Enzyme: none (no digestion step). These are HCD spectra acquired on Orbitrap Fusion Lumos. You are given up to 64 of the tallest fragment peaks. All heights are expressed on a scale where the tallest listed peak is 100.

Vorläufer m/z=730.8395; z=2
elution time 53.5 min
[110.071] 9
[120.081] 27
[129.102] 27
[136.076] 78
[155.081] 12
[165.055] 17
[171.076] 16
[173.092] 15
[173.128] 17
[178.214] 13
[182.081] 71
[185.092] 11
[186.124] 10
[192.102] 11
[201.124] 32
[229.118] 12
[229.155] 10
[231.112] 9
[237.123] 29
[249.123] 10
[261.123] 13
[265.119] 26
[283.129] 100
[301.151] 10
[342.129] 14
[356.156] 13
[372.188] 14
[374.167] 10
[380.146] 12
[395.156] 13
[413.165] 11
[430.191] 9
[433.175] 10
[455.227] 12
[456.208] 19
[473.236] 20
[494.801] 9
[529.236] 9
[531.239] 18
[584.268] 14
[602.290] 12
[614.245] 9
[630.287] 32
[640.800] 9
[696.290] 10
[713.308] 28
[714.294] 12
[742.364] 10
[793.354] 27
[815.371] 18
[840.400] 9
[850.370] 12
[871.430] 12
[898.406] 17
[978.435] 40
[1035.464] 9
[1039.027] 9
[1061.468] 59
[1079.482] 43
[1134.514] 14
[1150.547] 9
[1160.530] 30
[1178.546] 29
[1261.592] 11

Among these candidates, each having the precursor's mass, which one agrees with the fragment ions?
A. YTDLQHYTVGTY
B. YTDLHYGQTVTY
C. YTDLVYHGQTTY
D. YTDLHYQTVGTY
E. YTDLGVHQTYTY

YTDLHYGQTVTY, choice B. Matched b and y ion counts: 6 for A, 10 for B, 5 for C, 7 for D and 6 for E.

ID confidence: high
Interpreted peaks:
- 182.081: y1
- 283.129: y2
- 265.119: b2
- 380.146: b3
- 630.287: b5
- 793.354: b6
- 850.370: b7
- 978.435: b8
- 1079.482: b9
- 1178.546: b10
- 640.800: y11-NH3²⁺
- 1061.468: b9-H2O
- 531.239: b9-H2O²⁺
- 1160.530: b10-H2O
- 1261.592: b11-H2O
- 237.123: a2
- 602.290: a5
- 1150.547: a10
- 173.128: int TV-CO
- 201.124: int TV
- 229.118: int DL
- 110.071: H immonium
- 136.076: Y immonium